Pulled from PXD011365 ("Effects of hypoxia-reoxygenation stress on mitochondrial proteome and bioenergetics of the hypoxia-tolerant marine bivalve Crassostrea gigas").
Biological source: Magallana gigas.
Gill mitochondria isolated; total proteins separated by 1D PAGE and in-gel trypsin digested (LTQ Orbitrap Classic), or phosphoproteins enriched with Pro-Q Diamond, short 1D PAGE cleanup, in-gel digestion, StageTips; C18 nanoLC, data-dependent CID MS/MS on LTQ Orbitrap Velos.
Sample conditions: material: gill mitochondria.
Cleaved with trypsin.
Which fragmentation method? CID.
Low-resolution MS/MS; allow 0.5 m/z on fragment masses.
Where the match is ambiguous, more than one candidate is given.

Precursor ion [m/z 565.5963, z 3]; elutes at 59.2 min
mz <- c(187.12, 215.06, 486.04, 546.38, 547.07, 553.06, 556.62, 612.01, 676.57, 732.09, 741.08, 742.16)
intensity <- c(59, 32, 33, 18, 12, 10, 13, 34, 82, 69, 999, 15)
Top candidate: TIEEMMDDVAEQRK (probable, 90%)
Modified residues: none; Elemental formula: C68H115N19O27S2; Matched intensity: 93%; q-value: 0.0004; Order taken from the database: T1-I2, M5-K14
Peak identities:
mz,ion
187.12,a2
215.06,b2
612.01,y10++
676.57,y11++
732.09,y12-H2O++
741.08,y12++